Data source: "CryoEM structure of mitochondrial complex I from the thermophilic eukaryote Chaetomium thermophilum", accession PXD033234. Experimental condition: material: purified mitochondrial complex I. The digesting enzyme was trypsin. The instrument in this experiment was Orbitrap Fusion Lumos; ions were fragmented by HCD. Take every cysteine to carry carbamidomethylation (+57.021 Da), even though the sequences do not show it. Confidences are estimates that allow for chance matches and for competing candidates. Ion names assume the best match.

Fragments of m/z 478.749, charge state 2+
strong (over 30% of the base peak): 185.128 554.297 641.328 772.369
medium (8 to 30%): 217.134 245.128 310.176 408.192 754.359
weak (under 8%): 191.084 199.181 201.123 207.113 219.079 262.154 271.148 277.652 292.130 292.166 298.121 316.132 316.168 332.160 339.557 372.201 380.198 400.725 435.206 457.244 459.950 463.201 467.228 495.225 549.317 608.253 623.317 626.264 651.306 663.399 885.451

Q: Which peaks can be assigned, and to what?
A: 185.128 = b2, 191.084 = int MS-CO, 217.134 = int PF-CO, 219.079 = int MS, 245.128 = int PF, 277.652 = y4++, 292.166 = y2-H2O, 298.121 = int MSP-H2O, 310.176 = y2, 316.132 = int MSP, 316.168 = b3, 332.160 = int SPF, 408.192 = int PFY, 457.244 = y3, 463.201 = int MSPF, 495.225 = int SPFY, 554.297 = y4, 623.317 = y5-H2O, 641.328 = y5, 754.359 = y6-H2O, 772.369 = y6, 885.451 = y7

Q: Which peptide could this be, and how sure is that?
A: AIMSPFYK, very high, 99%

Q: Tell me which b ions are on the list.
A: b2 and b3.

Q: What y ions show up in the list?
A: y2, y3, y4, y5, y6 and y7.